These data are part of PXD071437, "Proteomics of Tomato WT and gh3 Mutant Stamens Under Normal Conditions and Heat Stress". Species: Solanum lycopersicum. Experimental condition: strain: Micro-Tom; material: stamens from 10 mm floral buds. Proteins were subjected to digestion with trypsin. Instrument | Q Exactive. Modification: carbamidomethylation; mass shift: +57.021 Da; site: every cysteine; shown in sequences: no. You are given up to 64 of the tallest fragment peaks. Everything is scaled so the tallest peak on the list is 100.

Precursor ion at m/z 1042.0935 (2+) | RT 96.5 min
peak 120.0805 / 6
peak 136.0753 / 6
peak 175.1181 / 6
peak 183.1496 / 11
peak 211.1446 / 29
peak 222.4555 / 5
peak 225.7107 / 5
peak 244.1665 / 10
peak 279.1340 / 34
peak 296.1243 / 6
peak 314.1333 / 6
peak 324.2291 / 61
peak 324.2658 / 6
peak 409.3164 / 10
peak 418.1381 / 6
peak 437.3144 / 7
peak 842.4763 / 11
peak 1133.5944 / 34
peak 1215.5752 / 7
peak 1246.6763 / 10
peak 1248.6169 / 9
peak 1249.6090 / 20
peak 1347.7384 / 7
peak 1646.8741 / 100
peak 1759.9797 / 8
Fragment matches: {"175.1181": "y1 +R", "842.4763": "y7", "1133.5944": "y10 +GSF", "1246.6763": "y11 +I", "1347.7384": "y12 +T", "1646.8741": "y15 +PTT", "1759.9797": "y16 +L", "211.1446": "b2 +LP", "324.2291": "b3 +I", "437.3144": "b4 +L", "183.1496": "a2", "409.3164": "a4", "120.0805": "Imm-F"}
Proposed peptide: LPILPTTTIGSFPQTVELR
P(correct): 90%
Mods: none
Calculated mass: 2082.1725 Da
Precursor mass error: -0.0 ppm
Explained intensity: 71%
Bond coverage: 8 of 18
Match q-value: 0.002
Protein: 5-methyltetrahydropteroyltriglutamate--homocysteine S-methyltransferase (ER69, A0A3Q7ILD3)
Location: 429-447
Taxon: Solanum lycopersicum
Neutral mass: 2082.172 Da
Termini: one end was not made by the enzyme
Residues whose order the peaks leave open: L1-P2, P5-T7, G10-F12, P13-L18